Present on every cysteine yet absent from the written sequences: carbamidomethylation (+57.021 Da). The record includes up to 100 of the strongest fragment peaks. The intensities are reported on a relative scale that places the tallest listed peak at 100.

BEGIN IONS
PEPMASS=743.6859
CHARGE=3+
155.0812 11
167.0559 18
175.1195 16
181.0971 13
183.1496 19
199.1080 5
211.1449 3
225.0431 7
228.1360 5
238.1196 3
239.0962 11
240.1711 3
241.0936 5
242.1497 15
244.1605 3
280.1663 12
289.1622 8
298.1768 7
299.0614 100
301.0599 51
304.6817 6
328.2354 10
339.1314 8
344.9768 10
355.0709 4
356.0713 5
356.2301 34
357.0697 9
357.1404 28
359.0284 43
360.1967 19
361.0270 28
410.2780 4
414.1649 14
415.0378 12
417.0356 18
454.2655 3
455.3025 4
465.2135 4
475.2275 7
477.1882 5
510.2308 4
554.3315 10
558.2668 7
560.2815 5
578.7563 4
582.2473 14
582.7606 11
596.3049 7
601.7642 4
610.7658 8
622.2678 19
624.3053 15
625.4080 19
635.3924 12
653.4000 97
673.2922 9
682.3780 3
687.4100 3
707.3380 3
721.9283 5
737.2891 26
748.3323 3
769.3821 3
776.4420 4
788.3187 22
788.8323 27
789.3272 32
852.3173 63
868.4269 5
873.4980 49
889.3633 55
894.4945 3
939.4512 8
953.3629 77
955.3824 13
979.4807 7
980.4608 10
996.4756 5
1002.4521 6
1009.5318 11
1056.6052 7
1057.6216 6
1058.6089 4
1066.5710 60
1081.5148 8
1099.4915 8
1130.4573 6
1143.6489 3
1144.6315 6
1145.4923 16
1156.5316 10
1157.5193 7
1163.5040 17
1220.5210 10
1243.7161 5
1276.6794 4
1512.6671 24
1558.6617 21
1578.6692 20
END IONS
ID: KAGVPTVPGSDGPLTDDM[+15.9949]DANR
Certainty: firm, 99%
Precursor error: -0.9 ppm; Explained intensity: 51%; Bond coverage: 13 of 21; Measured neutral mass: 2228.036 Da
Annotated peaks: 175.1195 y(1), 228.1360 int AGV, 238.1196 y(4)++, 280.1663 int VPT-H2O, 289.1622 y(2), 298.1768 int VPT, 328.2354 a(4), 356.2301 b(4), 357.1404 int PGSD, 360.1967 y(3), 414.1649 int PGSDG, 475.2275 y(4), 477.1882 y(8)++, 554.3315 b(6), 558.2668 y(5)-CH4SO, 601.7642 y(11)-H2O++, 610.7658 y(11)++, 622.2678 y(5), 625.4080 a(7), 635.3924 b(7)-H2O, 653.4000 b(7), 673.2922 y(6)-CH4SO, 737.2891 y(6), 788.3187 y(7)-CH4SO, 788.8323 y(15)++, 789.3272 y(15)++ iso1, 852.3173 y(7), 889.3633 y(8)-CH4SO, 953.3629 y(8), 1002.4521 y(9)-CH4SO, 1009.5318 b(11), 1145.4923 y(10)-H2O, 1156.5316 y(11)-CH4SO, 1163.5040 y(10), 1220.5210 y(11), 1276.6794 b(14), 1512.6671 y(15)-CH4SO, 1558.6617 y(15)-H2O

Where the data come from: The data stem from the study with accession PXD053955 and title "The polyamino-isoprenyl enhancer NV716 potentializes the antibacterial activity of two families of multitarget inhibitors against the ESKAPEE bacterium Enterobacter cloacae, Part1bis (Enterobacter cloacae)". Organism: Enterobacter cloacae. Experimental condition: strain: ATCC 23355; material: cell lysate; extract: streptavidin enrichment of click-labelled proteins. Peptides were produced with trypsin as the protease. For these measurements the instrument was Q Exactive Plus. Charge deconvolution was applied to those fragments whose charge was readable.